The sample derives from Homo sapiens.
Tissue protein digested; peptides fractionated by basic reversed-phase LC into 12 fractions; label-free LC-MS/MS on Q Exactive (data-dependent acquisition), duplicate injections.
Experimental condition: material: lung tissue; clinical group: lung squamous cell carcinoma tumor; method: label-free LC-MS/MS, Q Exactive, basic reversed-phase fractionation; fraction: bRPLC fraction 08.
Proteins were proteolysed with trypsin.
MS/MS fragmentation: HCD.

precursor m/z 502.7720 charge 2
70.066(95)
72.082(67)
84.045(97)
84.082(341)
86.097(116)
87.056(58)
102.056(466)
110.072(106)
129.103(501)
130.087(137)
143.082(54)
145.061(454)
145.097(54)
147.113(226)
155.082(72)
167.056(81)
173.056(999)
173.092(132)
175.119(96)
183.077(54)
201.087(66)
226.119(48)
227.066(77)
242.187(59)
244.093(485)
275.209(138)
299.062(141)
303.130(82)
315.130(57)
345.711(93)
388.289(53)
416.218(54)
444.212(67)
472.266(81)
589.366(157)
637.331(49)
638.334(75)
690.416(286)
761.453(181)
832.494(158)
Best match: [Carbamyl]-EAATSNLKK
Reliability: very high, 99%
Mods: carbamylation on the N-terminus
Share of listed intensity explained: 83%
Cleavages seen: 7 of 8
Protein: Serine/threonine-protein phosphatase 2A 65 kDa regulatory subunit A alpha isoform (PPP2R1A, P30153)
Residues: 460-468
Precursor neutral mass: 1003.529 Da
Order not shown by the fragments: S5-N6
Assigned peaks: 84.045: immonium E-18, 84.082: immonium K-17, 86.097: immonium L/I, 87.056: immonium N, 102.056: immonium E, 129.103: y1-18, 130.087: y1-17, 143.082: int. AA, 145.061: a1, 145.097: int. AT-28, 147.113: y1, 155.082: int. AT-18, 173.056: b1, 173.092: int. AT, 242.187: int. LK, 244.093: b2, 275.209: y2, 303.130: int. TSN, 315.130: b3, 345.711: y6^2, 388.289: y3, 589.366: y5, 690.416: y6, 761.453: y7, 832.494: y8